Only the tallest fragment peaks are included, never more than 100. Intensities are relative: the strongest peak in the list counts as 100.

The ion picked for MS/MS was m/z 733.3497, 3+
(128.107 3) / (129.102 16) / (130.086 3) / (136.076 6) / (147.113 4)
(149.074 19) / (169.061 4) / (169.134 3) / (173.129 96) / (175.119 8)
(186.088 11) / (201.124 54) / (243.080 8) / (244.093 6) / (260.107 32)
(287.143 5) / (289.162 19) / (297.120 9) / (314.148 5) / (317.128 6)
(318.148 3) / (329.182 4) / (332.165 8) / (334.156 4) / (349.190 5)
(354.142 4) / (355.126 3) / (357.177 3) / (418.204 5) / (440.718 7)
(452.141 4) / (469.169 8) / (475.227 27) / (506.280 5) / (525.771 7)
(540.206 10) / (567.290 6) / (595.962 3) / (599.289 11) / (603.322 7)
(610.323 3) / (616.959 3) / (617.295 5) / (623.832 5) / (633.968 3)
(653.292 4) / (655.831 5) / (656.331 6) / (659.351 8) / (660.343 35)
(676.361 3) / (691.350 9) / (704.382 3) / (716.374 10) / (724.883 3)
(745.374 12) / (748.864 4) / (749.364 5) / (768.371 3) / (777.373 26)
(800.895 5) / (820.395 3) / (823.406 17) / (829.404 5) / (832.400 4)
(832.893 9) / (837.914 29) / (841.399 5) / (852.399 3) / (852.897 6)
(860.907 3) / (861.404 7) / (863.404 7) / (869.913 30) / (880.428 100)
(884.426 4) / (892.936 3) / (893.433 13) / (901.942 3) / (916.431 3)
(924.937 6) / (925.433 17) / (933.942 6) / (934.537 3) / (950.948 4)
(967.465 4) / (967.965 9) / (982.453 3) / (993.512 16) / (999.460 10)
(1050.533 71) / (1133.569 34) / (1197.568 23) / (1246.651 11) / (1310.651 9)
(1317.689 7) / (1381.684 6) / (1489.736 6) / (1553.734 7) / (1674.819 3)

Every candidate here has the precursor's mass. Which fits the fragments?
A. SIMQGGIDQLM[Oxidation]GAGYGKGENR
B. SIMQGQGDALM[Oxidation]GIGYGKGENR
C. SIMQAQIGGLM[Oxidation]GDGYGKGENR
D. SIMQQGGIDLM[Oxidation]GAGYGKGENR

B, sequence SIMQGQGDALM[Oxidation]GIGYGKGENR. Looking at matched b and y ions, we get 15 for A, 27 for B, 15 for C and 17 for D.

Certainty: 99%
Marked peaks: 136.076 imm Y, 173.129 a(2), 175.119 y(1), 186.088 internal QG, 201.124 b(2), 244.093 internal EN, 260.107 internal MQ, 289.162 y(2), 314.148 internal QGQ, 317.128 internal MQG, 318.148 internal LM[Oxidation]G, 332.165 b(3), 349.190 internal YGK, 357.177 internal GDAL, 418.204 y(3), 440.718 y(8)^2, 475.227 y(4), 525.771 y(10)^2, 567.290 y(11)-CH4SO^2, 599.289 y(11)^2, 603.322 y(5), 623.832 y(12)-CH4SO^2, 655.831 y(12)^2, 656.331 y(12)^2 isotope, 659.351 y(13)-CH4SO^2, 660.343 y(6), 691.350 y(13)^2, 745.374 y(15)-CH4SO^2, 748.864 y(14)^2, 749.364 y(14)^2 isotope, 768.371 y(15)-H2O^2, 777.373 y(15)^2, 823.406 y(7), 832.400 y(16)-H2O^2, 832.893 y(16)-NH3^2, 837.914 y(17)-CH4SO^2, 841.399 y(16)^2, 860.907 y(17)-H2O^2, 861.404 y(17)-NH3^2, 863.404 y(8)-NH3, 869.913 y(17)^2, 880.428 y(8), 901.942 y(18)-CH4SO^2, 924.937 y(18)-H2O^2, 925.433 y(18)-NH3^2, 933.942 y(18)^2, 967.465 y(19)-CH4SO^2, 967.965 y(19)-CH4SO^2 isotope, 993.512 y(9), 999.460 y(19)^2, 1050.533 y(10), 1133.569 y(11)-CH4SO, 1197.568 y(11), 1246.651 y(12)-CH4SO, 1310.651 y(12), 1317.689 y(13)-CH4SO, 1381.684 y(13), 1489.736 y(15)-CH4SO, 1553.734 y(15), 1674.819 y(17)-CH4SO